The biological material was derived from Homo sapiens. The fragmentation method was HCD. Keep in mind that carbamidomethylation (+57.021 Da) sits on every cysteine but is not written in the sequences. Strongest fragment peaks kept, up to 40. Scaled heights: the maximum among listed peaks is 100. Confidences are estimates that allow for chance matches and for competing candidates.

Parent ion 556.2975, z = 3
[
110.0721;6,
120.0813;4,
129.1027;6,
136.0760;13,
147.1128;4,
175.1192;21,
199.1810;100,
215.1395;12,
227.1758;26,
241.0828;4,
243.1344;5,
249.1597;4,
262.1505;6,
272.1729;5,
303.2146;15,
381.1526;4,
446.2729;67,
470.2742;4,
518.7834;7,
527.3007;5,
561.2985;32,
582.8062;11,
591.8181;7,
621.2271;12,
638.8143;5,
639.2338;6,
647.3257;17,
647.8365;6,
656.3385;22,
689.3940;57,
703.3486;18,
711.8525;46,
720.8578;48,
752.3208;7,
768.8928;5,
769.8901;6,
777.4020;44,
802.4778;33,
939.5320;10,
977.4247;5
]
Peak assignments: 175.1192 is y1+ +R | 262.1505 is y2+ +S | 446.2729 is y4+ +AL | 561.2985 is y5+ +D | 689.3940 is y6+ +K | 802.4778 is y7+ +I | 939.5320 is y8+ +H | 470.2742 is y8++ | 527.3007 is y9++ +N | 591.8181 is y10++ +E | 656.3385 is y11++ +E | 720.8578 is y12++ +E | 777.4020 is y13++ +L | 227.1758 is b2+ +IL | 518.7834 is y9-NH3++ | 582.8062 is y10-H2O++ | 647.3257 is y11-H2O++ | 711.8525 is y12-H2O++ | 768.8928 is y13-NH3++ | 199.1810 is a2+ | 215.1395 is int. LE-CO | 243.1344 is int. LE | 381.1526 is int. ENH | 110.0721 is immonium H
Peptide call: ILEEENHIKDALSR
Probability: 99%
Chemical formula: C71H119N21O25; Theoretical neutral mass: 1665.8686 Da; Mass error: +1.2 ppm; Matched intensity: 83%; Bond coverage: 12 of 13; Protein's organism: Homo sapiens; Precursor neutral mass: 1665.871 Da; Stretches of unproven order: A11-L12